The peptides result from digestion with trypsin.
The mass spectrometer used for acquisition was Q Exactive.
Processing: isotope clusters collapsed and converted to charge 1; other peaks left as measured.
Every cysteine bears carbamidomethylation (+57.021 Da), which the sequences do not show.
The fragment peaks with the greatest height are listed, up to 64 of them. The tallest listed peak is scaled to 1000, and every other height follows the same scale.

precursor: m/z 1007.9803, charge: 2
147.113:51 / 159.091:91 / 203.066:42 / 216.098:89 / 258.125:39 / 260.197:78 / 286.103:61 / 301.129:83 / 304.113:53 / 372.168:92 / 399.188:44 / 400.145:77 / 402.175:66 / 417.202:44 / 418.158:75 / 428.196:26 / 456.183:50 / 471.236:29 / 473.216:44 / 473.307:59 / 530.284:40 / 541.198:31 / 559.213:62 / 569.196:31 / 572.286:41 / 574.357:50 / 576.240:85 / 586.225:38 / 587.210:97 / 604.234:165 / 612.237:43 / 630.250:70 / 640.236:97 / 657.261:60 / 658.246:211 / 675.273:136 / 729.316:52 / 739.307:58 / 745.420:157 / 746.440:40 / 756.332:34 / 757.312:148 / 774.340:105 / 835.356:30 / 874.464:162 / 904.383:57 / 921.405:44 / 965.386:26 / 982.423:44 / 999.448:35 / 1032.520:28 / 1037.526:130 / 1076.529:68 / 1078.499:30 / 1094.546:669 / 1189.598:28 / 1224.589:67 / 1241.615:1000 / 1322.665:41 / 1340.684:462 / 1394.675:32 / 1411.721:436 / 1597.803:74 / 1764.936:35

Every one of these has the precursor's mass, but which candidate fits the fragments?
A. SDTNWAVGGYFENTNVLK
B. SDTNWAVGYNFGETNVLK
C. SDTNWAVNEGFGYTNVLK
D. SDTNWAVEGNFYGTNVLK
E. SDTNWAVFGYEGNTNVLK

Candidate E.

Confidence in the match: confident
Matched peaks: 147.113: y1, 159.091: Imm-W, 203.066: b2, 216.098: int. TN, 258.125: int. WA, 260.197: y2, 286.103: b3-H2O, 301.129: int. NW, 304.113: b3, 372.168: int. NWA, 400.145: b4-H2O, 402.175: int. TNW, 418.158: b4, 471.236: int. NWAV, 473.216: int. TNWA, 473.307: y4, 574.357: y5, 576.240: a5, 586.225: b5-H2O, 587.210: b5-NH3, 604.234: b5, 657.261: b6-H2O, 658.246: b6-NH3, 675.273: b6, 745.420: y7, 756.332: b7-H2O, 757.312: b7-NH3, 774.340: b7, 874.464: y8, 904.383: b8-NH3, 921.405: b8, 1037.526: y9, 1076.529: y10-H2O, 1094.546: y10, 1224.589: y11-NH3, 1241.615: y11, 1322.665: y12-H2O, 1340.684: y12, 1411.721: y13, 1597.803: y14